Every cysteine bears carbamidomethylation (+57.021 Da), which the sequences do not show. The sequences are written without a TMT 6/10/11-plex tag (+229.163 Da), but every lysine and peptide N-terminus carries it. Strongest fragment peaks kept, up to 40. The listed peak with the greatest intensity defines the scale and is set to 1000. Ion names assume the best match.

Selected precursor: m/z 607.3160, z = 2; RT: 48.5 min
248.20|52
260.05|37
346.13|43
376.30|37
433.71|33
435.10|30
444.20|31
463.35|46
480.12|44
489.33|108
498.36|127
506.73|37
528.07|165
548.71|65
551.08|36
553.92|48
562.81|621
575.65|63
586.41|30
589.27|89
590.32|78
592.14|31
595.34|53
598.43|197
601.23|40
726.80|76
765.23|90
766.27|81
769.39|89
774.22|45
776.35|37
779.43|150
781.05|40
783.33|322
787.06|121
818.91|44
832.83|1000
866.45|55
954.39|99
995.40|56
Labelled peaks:
- 562.81: b8 2+
- 598.43: p-H2O 2+
- 779.43: b5
- 498.36: b7 2+
- 489.33: b7-H2O 2+
- 995.40: b7
- 866.45: b6
- 480.12: b2
- 435.10: y4
Leading candidate: HLEGLSEEA
Assignment confidence: 0.99
Mods: only the fixed ones; Theoretical neutral mass: 1212.6189 Da; Precursor mass error: -1.2 ppm; Protein's organism: Mus musculus; Measured neutral mass: 1212.617 Da; Specificity: one end was not made by the enzyme; Residues whose order the peaks leave open: H1-L2, E3-L5

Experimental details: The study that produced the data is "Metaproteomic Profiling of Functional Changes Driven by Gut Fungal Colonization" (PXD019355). Origin (species): Mus musculus. Conditions of this sample: material: jejunal tissue. Proteins were cut into peptides with trypsin. Run on Orbitrap Fusion Lumos, fragmented with CID. The fragment scans are low resolution (about ±0.5 m/z).